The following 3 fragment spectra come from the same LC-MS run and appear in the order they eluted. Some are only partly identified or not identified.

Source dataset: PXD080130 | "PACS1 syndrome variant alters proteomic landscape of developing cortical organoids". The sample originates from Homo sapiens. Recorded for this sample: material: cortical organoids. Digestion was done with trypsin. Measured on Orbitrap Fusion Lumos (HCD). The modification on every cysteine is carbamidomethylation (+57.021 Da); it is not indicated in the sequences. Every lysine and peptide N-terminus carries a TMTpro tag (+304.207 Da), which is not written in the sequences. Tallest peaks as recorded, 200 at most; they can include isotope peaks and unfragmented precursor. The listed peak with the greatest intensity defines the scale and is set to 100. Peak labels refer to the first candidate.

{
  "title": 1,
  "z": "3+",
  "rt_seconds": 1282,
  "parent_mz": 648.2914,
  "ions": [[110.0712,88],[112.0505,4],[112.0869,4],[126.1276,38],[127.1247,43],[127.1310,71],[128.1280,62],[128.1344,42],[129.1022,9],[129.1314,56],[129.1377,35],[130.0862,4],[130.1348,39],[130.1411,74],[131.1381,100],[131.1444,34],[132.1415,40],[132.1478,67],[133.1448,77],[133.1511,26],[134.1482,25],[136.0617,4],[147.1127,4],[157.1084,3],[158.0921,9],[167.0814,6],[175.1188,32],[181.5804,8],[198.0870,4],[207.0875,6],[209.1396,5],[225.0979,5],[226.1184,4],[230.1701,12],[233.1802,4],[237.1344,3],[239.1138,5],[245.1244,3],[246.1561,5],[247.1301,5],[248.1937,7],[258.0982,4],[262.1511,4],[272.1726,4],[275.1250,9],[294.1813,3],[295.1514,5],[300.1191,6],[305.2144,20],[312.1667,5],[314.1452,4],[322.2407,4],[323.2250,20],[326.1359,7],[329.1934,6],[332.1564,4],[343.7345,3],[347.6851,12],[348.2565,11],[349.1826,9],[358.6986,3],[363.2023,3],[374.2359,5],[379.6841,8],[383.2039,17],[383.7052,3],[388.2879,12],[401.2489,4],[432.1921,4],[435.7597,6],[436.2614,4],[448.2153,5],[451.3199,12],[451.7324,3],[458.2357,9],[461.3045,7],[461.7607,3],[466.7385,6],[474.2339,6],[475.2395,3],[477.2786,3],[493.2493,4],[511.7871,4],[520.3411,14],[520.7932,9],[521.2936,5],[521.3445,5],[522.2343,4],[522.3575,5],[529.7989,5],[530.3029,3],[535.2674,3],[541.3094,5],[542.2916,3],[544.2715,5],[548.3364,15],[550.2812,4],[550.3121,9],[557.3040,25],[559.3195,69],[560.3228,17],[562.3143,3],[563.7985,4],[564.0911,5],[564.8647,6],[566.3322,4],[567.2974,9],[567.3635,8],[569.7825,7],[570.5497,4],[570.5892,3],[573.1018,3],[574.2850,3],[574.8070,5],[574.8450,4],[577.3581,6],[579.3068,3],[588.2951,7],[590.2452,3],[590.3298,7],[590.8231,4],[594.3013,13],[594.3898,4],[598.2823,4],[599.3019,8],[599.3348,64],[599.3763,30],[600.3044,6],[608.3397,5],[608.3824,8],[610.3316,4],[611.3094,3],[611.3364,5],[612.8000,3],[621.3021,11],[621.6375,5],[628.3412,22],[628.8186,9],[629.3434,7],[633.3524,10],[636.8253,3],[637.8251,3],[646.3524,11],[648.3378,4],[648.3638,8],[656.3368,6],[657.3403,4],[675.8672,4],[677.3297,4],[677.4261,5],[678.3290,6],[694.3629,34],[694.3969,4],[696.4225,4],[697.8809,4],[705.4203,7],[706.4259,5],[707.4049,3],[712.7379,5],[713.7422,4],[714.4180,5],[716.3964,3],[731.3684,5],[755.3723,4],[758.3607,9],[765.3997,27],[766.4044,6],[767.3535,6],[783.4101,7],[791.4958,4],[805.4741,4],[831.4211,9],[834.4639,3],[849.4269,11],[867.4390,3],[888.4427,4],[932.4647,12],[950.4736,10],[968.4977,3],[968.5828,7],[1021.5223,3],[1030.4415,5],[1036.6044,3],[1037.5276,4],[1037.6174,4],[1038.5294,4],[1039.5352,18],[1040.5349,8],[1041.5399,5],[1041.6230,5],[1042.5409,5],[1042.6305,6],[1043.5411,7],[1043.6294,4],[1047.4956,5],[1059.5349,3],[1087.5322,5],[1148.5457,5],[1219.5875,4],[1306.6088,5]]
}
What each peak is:
| m/z | ion |
|---|---|
| 175.1188 | y1+ |
| 246.1561 | y2+ |
| 522.2343 | y4+ |
| 621.3021 | y5+ |
| 758.3607 | y6+ |
| 379.6841 | y6++ |
| 448.2153 | y7++ |
| 157.1084 | y1-H2O+ |
| 158.0921 | y1-NH3+ |
| 329.1934 | y3-CH4SO+ |
| 458.2357 | y4-CH4SO+ |
| 557.3040 | y5-CH4SO+ |
| 694.3629 | y6-CH4SO+ |
| 347.6851 | y6-CH4SO++ |
| 831.4211 | y7-CH4SO+ |
| 932.4647 | y8-CH4SO+ |
| 1047.4956 | y9-CH4SO+ |
| 1148.5457 | y10-CH4SO+ |
| 1219.5875 | y11-CH4SO+ |
| 1306.6088 | y12-CH4SO+ |
| 562.3143 | b3-H3PO4+ |
| 633.3524 | b4-H3PO4+ |
| 849.4269 | b6-H3PO4+ |
| 950.4736 | b7-H3PO4+ |
| 1030.4415 | b7-H2O+ |
| 1087.5322 | b8-H3PO4+ |
| 544.2715 | b8-H3PO4++ |
| 612.8000 | b9-H3PO4++ |
| 110.0712 | Imm-H |
| 112.0869 | Imm-R-NH3 |
| 305.2144 | tag ion |
| 126.1276 | reporter |
| 127.1247 | reporter |
| 127.1310 | reporter |
| 128.1280 | reporter |
| 128.1344 | reporter |
| 129.1314 | reporter |
| 129.1377 | reporter |
| 130.1348 | reporter |
| 130.1411 | reporter |
| 131.1381 | reporter |
| 131.1444 | reporter |
| 132.1415 | reporter |
| 132.1478 | reporter |
| 133.1448 | reporter |
| 133.1511 | reporter |
| 134.1482 | reporter |
Interpretation: S(ph)TSATDTHHVEM(ox)AR
Reliability: 0.65
Runners-up: STS(ph)ATDTHHVEM(ox)AR (confidence 0.15); ST(ph)SATDTHHVEM(ox)AR (confidence 0.15)
From protein: Branched-chain alpha-ketoacid dehydrogenase kinase (BCKDK, O14874)

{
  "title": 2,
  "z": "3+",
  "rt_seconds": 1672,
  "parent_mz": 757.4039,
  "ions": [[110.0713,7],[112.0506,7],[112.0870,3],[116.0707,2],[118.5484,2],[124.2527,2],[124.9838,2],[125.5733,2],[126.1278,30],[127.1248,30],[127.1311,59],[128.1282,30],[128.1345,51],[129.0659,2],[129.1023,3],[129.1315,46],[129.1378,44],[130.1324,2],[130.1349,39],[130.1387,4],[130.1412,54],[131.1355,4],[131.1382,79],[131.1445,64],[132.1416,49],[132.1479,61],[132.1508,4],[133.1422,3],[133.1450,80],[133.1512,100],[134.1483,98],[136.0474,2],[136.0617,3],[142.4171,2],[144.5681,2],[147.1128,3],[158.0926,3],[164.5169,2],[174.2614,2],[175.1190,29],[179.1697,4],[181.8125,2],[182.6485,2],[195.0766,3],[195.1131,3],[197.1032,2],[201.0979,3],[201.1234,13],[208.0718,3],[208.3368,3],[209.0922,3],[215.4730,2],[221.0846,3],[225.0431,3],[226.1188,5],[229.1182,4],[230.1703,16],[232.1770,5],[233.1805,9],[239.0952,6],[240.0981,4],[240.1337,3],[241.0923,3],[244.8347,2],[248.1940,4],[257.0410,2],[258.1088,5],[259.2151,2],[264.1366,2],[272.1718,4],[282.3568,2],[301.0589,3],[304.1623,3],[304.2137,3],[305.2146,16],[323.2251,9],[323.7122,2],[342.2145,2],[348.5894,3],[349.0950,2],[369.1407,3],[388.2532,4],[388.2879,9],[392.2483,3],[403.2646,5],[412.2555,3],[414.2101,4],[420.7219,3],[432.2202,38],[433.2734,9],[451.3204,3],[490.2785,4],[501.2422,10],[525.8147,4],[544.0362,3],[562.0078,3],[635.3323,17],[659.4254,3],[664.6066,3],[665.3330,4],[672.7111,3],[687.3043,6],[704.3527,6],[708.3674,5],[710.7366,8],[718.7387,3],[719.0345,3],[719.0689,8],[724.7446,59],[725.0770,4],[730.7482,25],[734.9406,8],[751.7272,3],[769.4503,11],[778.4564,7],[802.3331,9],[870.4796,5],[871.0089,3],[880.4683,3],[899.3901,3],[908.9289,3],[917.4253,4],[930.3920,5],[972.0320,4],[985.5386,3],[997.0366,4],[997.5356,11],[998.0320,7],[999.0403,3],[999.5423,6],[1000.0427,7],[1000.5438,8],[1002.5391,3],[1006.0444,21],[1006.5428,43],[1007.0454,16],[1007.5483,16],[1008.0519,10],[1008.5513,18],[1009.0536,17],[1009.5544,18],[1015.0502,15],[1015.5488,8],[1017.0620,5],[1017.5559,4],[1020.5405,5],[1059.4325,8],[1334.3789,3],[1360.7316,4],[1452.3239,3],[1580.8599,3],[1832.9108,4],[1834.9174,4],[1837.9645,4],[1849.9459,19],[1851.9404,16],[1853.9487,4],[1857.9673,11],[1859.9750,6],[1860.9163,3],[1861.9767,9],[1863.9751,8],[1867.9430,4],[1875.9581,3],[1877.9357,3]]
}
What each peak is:
| m/z | ion |
|---|---|
| 175.1190 | y1+ |
| 304.1623 | y2+ |
| 432.2202 | y3+ |
| 490.2785 | y5++ |
| 734.9406 | y7++ |
| 433.2734 | b1+ |
| 635.3323 | b3+ |
| 802.3331 | b4+ |
| 158.0926 | y1-NH3+ |
| 414.2101 | y3-H2O+ |
| 769.4503 | y8-H3PO4++ |
| 870.4796 | y10-H3PO4++ |
| 704.3527 | b4-H3PO4+ |
| 871.0089 | b8-H3PO4++ |
| 724.7446 | precursor-H3PO4+++ |
| 751.7272 | precursor-NH3+++ |
| 112.0870 | Imm-R-NH3 |
| 305.2146 | tag ion |
| 126.1278 | reporter |
| 127.1248 | reporter |
| 127.1311 | reporter |
| 128.1282 | reporter |
| 128.1345 | reporter |
| 129.1315 | reporter |
| 129.1378 | reporter |
| 130.1324 | reporter |
| 130.1349 | reporter |
| 130.1387 | reporter |
| 130.1412 | reporter |
| 131.1355 | reporter |
| 131.1382 | reporter |
| 131.1445 | reporter |
| 132.1416 | reporter |
| 132.1479 | reporter |
| 132.1508 | reporter |
| 133.1422 | reporter |
| 133.1450 | reporter |
| 133.1512 | reporter |
| 134.1483 | reporter |
| 725.0770 | precursor-H3PO4+++ M+1 |
Interpretation: QSDS(ph)KGKDQER
Reliability: 0.95
Mods: phosphorylation on S4 | Molecular formula: C73[13C]21H160N21[15N]6O34P | Precursor mass error: +0.6 ppm | From protein: Peptidyl-prolyl cis-trans isomerase G (PPIG, Q13427)

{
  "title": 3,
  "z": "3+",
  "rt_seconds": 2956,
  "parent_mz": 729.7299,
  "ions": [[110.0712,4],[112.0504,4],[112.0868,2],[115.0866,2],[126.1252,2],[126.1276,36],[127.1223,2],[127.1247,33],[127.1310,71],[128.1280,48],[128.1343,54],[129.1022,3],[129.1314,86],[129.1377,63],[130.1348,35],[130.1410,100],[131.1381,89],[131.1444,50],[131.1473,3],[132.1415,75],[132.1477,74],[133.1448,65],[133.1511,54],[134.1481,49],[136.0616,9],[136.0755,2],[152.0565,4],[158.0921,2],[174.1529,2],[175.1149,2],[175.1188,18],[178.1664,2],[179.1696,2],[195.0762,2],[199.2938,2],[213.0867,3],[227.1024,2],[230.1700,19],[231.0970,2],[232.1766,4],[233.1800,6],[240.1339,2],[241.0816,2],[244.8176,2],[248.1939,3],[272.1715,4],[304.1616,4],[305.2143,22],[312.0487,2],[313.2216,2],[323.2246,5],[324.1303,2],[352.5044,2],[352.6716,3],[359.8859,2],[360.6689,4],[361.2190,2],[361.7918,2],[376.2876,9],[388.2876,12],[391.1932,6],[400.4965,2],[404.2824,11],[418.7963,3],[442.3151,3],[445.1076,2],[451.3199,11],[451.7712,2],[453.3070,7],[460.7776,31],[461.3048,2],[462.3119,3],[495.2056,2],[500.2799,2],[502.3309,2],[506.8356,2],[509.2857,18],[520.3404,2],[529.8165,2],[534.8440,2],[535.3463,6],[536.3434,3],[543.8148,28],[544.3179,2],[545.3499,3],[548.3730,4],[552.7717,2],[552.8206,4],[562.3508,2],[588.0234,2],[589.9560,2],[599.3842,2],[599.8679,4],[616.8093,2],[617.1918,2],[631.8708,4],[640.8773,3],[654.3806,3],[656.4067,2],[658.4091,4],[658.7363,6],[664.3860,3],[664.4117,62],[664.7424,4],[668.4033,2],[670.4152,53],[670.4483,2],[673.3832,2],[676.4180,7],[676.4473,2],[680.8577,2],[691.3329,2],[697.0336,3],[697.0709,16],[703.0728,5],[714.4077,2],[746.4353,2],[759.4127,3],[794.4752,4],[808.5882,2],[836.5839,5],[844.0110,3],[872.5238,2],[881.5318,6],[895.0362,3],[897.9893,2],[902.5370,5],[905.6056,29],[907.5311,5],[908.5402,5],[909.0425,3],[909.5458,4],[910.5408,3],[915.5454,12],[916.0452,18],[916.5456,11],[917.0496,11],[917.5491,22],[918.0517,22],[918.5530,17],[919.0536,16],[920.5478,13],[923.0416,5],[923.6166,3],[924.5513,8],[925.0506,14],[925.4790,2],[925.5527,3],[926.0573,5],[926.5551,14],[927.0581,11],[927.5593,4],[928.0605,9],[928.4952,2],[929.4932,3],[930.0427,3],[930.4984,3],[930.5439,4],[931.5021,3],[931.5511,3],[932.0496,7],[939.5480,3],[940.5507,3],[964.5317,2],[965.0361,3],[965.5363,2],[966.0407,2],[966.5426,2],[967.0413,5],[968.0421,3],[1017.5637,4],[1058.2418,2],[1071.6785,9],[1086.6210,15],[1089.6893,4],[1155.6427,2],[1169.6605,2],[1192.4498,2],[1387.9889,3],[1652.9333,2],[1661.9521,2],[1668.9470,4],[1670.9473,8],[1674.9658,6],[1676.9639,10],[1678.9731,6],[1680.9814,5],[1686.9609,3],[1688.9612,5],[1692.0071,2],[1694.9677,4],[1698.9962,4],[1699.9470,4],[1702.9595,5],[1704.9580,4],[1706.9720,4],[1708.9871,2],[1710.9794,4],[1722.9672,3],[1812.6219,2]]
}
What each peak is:
| m/z | ion |
|---|---|
| 175.1188 | y1+ |
| 304.1616 | y2+ |
| 391.1932 | y3+ |
| 920.5478 | y5+ |
| 460.7776 | y5++ |
| 404.2824 | b1+ |
| 836.5839 | b2+ |
| 418.7963 | b2++ |
| 158.0921 | y1-NH3+ |
| 902.5370 | y5-H2O+ |
| 451.7712 | y5-H2O++ |
| 1086.6210 | y7-H3PO4+ |
| 543.8148 | y7-H3PO4++ |
| 905.6056 | b3-H3PO4+ |
| 453.3070 | b3-H3PO4++ |
| 1169.6605 | b5-H3PO4+ |
| 1698.9962 | b7-H3PO4+ |
| 376.2876 | a1+ |
| 808.5882 | a2+ |
| 697.0709 | precursor-H3PO4+++ |
| 746.4353 | internal-PKSE |
| 112.0868 | Imm-R-NH3 |
| 305.2143 | tag ion |
| 126.1252 | reporter |
| 126.1276 | reporter |
| 127.1223 | reporter |
| 127.1247 | reporter |
| 127.1310 | reporter |
| 128.1280 | reporter |
| 128.1343 | reporter |
| 129.1314 | reporter |
| 129.1377 | reporter |
| 130.1348 | reporter |
| 130.1410 | reporter |
| 131.1381 | reporter |
| 131.1444 | reporter |
| 131.1473 | reporter |
| 132.1415 | reporter |
| 132.1477 | reporter |
| 133.1448 | reporter |
| 133.1511 | reporter |
| 134.1481 | reporter |
| 544.3179 | y7-H3PO4++ M+1 |
Interpretation: VKS(ph)PS(ph)PKSER
Reliability: 0.99
Mods: phosphorylation on S3 and phosphorylation on S5 | Molecular formula: C71[13C]21H160N18[15N]6O31P2 | Precursor mass error: -0.2 ppm | From protein: U2 snRNP-associated SURP motif-containing protein (U2SURP, O15042)